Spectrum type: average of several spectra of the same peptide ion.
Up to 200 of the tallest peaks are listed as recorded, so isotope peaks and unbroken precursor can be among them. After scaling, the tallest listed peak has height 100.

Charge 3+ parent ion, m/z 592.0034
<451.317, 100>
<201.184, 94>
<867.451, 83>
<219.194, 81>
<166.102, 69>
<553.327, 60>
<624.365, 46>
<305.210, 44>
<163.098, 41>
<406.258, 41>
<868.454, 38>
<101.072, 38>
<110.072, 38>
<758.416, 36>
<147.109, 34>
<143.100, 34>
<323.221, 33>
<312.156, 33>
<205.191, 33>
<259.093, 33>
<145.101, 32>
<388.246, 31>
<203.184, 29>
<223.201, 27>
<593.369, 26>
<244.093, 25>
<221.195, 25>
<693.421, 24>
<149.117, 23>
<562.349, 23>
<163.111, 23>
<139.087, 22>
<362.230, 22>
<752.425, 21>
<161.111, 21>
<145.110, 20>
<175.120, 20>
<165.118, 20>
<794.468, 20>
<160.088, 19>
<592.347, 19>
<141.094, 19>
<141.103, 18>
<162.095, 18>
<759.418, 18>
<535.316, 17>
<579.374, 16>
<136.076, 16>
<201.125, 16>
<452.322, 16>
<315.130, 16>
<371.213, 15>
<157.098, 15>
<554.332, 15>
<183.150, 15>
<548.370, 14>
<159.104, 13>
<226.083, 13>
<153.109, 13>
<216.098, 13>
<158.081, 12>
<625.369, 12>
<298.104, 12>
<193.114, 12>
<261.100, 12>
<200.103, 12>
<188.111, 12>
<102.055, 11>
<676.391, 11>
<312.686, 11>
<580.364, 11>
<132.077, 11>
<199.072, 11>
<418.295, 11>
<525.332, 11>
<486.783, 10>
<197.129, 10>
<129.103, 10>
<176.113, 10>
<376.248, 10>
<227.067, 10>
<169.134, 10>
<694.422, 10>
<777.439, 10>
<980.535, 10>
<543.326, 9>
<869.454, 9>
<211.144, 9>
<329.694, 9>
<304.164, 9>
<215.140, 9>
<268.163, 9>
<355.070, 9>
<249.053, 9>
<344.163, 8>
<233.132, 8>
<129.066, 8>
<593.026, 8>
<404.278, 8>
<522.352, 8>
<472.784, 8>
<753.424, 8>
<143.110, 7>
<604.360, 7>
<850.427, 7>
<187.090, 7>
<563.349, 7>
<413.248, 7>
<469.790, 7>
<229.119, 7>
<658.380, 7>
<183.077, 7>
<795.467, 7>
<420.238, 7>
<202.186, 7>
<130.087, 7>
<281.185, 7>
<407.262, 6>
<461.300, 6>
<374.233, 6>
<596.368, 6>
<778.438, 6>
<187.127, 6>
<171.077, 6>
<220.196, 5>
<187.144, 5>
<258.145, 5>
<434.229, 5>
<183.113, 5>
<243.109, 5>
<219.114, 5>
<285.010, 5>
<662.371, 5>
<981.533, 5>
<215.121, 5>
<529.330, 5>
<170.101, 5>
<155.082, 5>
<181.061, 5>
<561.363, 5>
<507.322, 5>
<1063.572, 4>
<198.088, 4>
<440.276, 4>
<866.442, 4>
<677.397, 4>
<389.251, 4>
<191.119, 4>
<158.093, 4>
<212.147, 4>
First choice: (+304.21)-TFAQDLTNQK(+304.21)
Confidence: confident
Order taken from the database: none
Matched peaks:
- 101.072: immonium Q
- 305.210: whole tag
- 315.130: AQD internal
- 406.258: b1
- 407.262: b1+i
- 451.317: y1
- 452.322: y1+i
- 525.332: a2
- 535.316: b2-H2O
- 553.327: b2
- 554.332: b2+i
- 561.363: y2-H2O
- 562.349: y2-NH3
- 563.349: y2-NH3+i
- 579.374: y2
- 596.368: a3
- 624.365: b3
- 625.369: b3+i
- 676.391: y3-NH3
- 677.397: y3-NH3+i
- 693.421: y3
- 694.422: y3+i
- 752.425: b4
- 753.424: b4+i
- 777.439: y4-NH3
- 778.438: y4-NH3+i
- 794.468: y4
- 795.467: y4+i
- 850.427: b5-NH3
- 867.451: b5
- 868.454: b5+i
- 869.454: b5+2i
- 980.535: b6
- 981.533: b6+i
- 1063.572: b7-H2O

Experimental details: The origin of the sample is Escherichia coli. The fragments were produced by HCD.